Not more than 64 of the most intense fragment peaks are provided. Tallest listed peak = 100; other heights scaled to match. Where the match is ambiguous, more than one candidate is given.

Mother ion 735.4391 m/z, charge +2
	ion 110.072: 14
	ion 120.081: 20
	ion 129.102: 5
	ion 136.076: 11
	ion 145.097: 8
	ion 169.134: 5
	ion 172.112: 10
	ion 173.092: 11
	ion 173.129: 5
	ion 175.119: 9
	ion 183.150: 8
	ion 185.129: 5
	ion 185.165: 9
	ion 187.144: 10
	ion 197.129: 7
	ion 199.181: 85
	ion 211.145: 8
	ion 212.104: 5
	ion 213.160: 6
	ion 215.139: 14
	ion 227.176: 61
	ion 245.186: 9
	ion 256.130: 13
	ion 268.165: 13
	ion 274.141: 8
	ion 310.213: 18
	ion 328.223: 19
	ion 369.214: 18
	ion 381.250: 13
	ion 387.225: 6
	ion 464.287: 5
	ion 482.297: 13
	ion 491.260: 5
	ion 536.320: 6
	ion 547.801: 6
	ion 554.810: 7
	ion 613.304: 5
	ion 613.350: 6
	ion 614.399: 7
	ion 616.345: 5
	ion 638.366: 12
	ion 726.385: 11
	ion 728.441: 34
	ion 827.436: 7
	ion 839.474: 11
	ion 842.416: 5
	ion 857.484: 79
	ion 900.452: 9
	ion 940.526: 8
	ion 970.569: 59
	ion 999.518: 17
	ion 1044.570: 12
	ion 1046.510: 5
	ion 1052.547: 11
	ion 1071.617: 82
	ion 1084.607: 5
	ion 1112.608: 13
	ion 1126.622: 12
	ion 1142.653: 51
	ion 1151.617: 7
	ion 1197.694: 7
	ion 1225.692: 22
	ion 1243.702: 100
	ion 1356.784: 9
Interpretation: ILTATIENNRVIL
Est. probability: 0.99
Alternatives: none
Elemental formula: C65H116N18O20 | Precursor error: +1.6 ppm | Taxon: Homo sapiens | Measured neutral mass: 1468.864 Da
Peak assignments: 1243.702 -> y11+, 199.181 -> a2+, 1071.617 -> y9+, 857.484 -> y7+, 227.176 -> b2+, 970.569 -> y8+, 1142.653 -> y10+, 728.441 -> y6+, 1225.692 -> b11+, 328.223 -> b3+, 310.213 -> b3-H2O+, 215.139 -> int. LT, 482.297 -> b5-H2O+, 381.250 -> b4-H2O+, 256.130 -> int. TAT-H2O, 1126.622 -> b10+, 839.474 -> y7-H2O+, 173.092 -> int. TA, 187.144 -> int. LT-CO, 185.165 -> int. VI-CO, 1356.784 -> y12+, 245.186 -> y2+, 274.141 -> int. TAT, 145.097 -> int. TA-CO, 554.810 -> b10-H2O++, 1197.694 -> a11+, 614.399 -> y5+, 197.129 -> int. LT-H2O, 387.225 -> int. LTAT, 613.350 -> b11++, 213.160 -> int. VI

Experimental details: Source species: Homo sapiens. Sample conditions: material: stimulated saliva; extract: LysC and trypsin digest; method: nano-LC C18 reversed phase, Q Exactive HF, top12 DDA HCD. Fragmentation mode: HCD.